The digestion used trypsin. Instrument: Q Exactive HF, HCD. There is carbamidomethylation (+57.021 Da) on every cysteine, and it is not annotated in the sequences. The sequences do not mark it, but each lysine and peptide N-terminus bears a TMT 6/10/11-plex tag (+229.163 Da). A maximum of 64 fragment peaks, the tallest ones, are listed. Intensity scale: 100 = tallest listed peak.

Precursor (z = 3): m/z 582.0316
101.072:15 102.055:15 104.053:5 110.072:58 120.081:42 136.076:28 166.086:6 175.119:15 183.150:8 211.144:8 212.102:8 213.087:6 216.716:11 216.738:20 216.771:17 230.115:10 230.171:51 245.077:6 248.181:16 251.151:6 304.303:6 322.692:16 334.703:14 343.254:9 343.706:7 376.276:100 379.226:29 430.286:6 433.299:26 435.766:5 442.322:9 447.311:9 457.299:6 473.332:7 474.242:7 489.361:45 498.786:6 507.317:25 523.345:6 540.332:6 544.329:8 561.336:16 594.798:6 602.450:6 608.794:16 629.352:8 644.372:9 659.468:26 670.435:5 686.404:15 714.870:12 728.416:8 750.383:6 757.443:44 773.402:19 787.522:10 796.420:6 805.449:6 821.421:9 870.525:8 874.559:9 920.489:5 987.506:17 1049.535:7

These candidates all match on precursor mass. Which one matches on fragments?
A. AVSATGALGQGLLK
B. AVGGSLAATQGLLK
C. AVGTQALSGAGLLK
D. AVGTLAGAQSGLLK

Option C. Ion types: b and y; matched: 5 for A, 6 for B, 10 for C and 7 for D.

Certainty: near certain, 99%
Fragment assignments:
101.072 imm Q
230.171 tag ion
376.276 y1
457.299 b3
489.361 y2
540.332 b4-H2O
602.450 y3
659.468 y4
686.404 b5
757.443 b6
787.522 y6
870.525 b7
874.559 y7